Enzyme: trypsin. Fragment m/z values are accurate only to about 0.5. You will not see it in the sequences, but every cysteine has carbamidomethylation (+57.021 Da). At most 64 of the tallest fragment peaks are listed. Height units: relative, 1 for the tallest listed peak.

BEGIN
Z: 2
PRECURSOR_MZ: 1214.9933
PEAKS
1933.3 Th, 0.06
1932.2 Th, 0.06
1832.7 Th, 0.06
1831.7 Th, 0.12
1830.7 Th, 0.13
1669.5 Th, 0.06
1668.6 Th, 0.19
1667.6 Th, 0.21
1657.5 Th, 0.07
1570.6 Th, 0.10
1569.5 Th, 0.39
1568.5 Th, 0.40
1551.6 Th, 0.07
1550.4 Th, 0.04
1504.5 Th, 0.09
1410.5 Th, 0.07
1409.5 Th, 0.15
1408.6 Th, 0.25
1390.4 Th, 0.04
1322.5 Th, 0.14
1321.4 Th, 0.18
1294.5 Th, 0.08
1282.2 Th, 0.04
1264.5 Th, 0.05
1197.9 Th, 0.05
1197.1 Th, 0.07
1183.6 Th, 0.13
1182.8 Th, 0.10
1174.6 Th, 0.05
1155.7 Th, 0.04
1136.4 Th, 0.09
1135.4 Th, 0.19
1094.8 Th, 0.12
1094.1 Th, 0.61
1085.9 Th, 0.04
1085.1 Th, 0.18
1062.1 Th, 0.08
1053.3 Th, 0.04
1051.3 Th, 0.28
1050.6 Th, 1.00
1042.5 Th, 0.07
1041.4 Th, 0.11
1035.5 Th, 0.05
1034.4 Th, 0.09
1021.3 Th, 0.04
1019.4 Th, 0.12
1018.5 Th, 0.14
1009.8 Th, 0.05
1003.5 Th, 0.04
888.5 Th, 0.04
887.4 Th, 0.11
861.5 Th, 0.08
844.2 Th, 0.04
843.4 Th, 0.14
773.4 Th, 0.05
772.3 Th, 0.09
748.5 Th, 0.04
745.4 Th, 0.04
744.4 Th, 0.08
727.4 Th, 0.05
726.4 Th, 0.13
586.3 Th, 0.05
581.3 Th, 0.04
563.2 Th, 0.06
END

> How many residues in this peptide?
Number of residues: 21.

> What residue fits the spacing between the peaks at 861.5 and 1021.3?
A gap of 159.8 fits cysteine (C) with carbamidomethylation, residue mass 160.0.

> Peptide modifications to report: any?
The answer is yes: oxidation on M14 and oxidation on M18.

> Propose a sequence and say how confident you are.
EISPATYVCSGETM[Oxidation]DGEM[Oxidation]YEK
P(correct): 99%

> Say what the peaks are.
581.3 → b6-H2O
586.3 → y4
744.4 → b7-H2O
745.4 → b7-H2O+i
772.3 → y6
773.4 → y6+i
843.4 → b8-H2O
844.2 → b8-H2O+i
861.5 → b8
887.4 → y7
888.5 → y7+i
1003.5 → b9-H2O
1021.3 → b9
1034.4 → y8
1035.5 → y8+i
1041.4 → y18-H2O(2+)
1050.6 → y18(2+)
1085.1 → y19-H2O(2+)
1094.1 → y19(2+)
1135.4 → y9
1136.4 → y9+i
1264.5 → y10
1294.5 → b12
1321.4 → y11
1322.5 → y11+i
1390.4 → y12-H2O
1408.6 → y12
1409.5 → y12+i
1550.4 → y13-H2O
1551.6 → y13-NH3
1568.5 → y13
1569.5 → y13+i
1657.5 → b15
1667.6 → y14
1668.6 → y14+i
1830.7 → y15
1831.7 → y15+i

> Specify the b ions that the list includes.
b8, b9, b12 and b15.

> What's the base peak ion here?
Identity of m/z 1050.6: y18(2+) - the last 18 residues (PATYVCSGETMDGEMYEK), charge 2+.